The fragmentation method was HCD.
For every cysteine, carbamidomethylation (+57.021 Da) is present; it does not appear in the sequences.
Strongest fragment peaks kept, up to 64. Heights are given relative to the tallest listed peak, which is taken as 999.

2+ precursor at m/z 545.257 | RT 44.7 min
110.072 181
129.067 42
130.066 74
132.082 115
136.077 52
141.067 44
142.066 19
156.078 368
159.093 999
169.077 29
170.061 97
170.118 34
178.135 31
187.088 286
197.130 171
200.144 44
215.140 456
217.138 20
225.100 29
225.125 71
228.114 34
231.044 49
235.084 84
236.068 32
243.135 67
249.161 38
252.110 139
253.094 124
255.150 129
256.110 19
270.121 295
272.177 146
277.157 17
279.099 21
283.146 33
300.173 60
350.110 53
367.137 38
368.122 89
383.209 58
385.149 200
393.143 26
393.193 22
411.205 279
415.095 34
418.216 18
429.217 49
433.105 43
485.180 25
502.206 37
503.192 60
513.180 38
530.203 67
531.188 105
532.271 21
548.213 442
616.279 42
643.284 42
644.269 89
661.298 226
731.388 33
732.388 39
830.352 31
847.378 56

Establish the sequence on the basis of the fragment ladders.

Taking the precursor at m/z 545.257 with its charge of 2+, we get a neutral mass of 1088.499 Da.

y ions in order from the C-terminus, measured from water plus a proton (19.018):
y1 156.078: +137.060 = H
y2 270.121: +114.043 = N
y3 385.149: +115.028 = D
y4 548.213: +163.064 = Y
y5 661.298: +113.085 = L/I
y6 847.378: +186.080 = W
Difference between MH+ and the last y ion: 242.13 = tentatively E + L/I, or K + N, order unknown

Reading from the N-terminal end, the b series starts at a proton (1.007):
b2 243.135: +242.128 = tentatively E + L/I, or K + N, order unknown
b3 429.217: +186.082 = W

What the steps support is <gap 242.128>WLYDNH; they leave the rest open. L = Leu or Ile.

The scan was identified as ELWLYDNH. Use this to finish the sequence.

EL accounts for the 242.128 gap (calc. 242.127).
The peptide's calculated mass is 1088.493 Da.

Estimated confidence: near certain, 99%
What each peak is: W immonium (159.093) | a2 (215.140) | y4 (548.213) | y1 (156.078) | y2 (270.121) | b3-H2O (411.205) | y5 (661.298) | y3 (385.149) | H immonium (110.072) | internal LW-CO (272.177) | y2-H2O (252.110) | y2-NH3 (253.094) | y4-NH3 (531.188) | y3-NH3 (368.122) | y5-NH3 (644.269) | b2-H2O (225.125) | b2 (243.135) | y4-H2O (530.203) | internal LW (300.173) | y6 (847.378) | Y immonium (136.077) | b3 (429.217) | y5-H2O (643.284) | y3-H2O (367.137) | internal LY-CO (249.161) | y6-NH3 (830.352) | internal YDN (393.143) | internal YD (279.099) | internal LY (277.157)